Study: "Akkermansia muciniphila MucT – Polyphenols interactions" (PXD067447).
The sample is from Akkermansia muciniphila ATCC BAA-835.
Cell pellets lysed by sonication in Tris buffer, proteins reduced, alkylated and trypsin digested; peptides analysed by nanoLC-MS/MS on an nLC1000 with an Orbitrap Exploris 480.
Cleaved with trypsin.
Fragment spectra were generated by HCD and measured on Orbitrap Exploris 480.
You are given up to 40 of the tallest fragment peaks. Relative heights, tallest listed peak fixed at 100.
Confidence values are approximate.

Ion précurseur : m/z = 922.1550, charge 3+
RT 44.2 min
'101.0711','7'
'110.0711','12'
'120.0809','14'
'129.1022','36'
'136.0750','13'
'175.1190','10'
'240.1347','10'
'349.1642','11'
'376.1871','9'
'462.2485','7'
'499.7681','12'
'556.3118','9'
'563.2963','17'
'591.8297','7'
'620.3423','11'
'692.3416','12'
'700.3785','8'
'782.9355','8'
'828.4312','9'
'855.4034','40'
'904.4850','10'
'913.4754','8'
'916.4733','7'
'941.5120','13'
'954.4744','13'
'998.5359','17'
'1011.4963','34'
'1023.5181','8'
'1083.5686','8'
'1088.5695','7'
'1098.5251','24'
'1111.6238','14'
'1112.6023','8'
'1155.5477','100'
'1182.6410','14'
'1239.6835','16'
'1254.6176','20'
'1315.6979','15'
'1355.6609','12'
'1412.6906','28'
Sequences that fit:
1) MTEKPIQLGLAGLGTVGSGVYETLC[Propionamide]R (prob. 90%)
PTMs: propionamide on C25
Mass error: +4.8 ppm
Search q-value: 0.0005
Protein match: Homoserine dehydrogenase (Amuc_1964, B2UNR1)
Taxon: Akkermansia muciniphila
Neutral mass: 2763.443 Da
Peak labels: 101.0711: imm. Q, 136.0750: imm. Y, 175.1190: y1, 349.1642: y2, 462.2485: y3, 499.7681: b9++, 556.3118: b10++, 563.2963: y4, 591.8297: b11++, 620.3423: b12++, 692.3416: y5, 700.3785: b6, 828.4312: b7, 855.4034: y6, 916.4733: p-NH3+++, 941.5120: b8, 954.4744: y7, 998.5359: b9, 1011.4963: y8, 1098.5251: y9, 1111.6238: b10, 1155.5477: y10, 1182.6410: b11, 1239.6835: b12, 1254.6176: y11, 1355.6609: y12, 1412.6906: y13